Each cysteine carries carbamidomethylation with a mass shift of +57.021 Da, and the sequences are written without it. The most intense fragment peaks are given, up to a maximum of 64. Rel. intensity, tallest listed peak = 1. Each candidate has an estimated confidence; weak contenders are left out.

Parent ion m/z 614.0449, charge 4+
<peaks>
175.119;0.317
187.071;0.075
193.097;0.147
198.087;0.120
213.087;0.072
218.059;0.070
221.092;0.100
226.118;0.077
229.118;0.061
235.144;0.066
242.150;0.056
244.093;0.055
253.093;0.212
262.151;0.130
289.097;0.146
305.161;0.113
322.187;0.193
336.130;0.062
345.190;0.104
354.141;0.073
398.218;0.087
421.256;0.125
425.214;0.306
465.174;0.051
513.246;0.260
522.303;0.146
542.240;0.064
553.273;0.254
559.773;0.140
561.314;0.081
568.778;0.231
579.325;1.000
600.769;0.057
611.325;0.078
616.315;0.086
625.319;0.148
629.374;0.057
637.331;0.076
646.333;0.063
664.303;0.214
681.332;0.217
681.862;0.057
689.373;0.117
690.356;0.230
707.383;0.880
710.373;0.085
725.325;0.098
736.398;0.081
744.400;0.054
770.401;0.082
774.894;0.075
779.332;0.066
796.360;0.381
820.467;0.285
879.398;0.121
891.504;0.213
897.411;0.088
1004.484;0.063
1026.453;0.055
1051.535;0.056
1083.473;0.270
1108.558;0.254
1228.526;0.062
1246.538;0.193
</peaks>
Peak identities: y(1)+ 175.119, internal DA 187.071, internal GY-CO 193.097, internal DP 213.087, internal GC 218.059, internal GY 221.092, internal LQ 242.150, internal HD 253.093, internal GCA 289.097, y(2)-NH3+ 305.161, y(2)+ 322.187, y(6)-H2O++ 345.190, b(3)+ 398.218, y(3)+ 421.256, internal HDPD 465.174, b(4)+ 513.246, y(4)+ 522.303, b(10)++ 542.240, y(5)-H2O+ 561.314, y(5)+ 579.325, b(12)-H2O++ 664.303, y(6)-H2O+ 689.373, y(6)-NH3+ 690.356, y(6)+ 707.383, b(6)+ 725.325, b(7)+ 796.360, y(7)+ 820.467, b(8)-H2O+ 879.398, y(8)+ 891.504, b(8)+ 897.411, b(9)+ 1026.453, y(9)+ 1051.535, b(10)+ 1083.473, y(10)+ 1108.558, b(11)-H2O+ 1228.526, b(11)+ 1246.538
Peptide candidates:
  FLHDPDATEGYVGCALQGTVFR [99%]
Elemental formula: C109H161N29O34S | Error: +1.0 ppm | Explained intensity: 70% | Bond coverage: 18 of 21 | Protein match: Methanethiol oxidase (selenbp1, A0A8C4DN00) | Location: 271-292 | Taxon: Dicentrarchus labrax | Precursor neutral mass: 2452.150 Da | Order taken from the database: F1-H3, P5-D6

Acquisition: Material from Dicentrarchus labrax was analysed. Sample details: material: liver; time: 85 days of feeding. Digestion enzyme: trypsin. Measured on Q Exactive.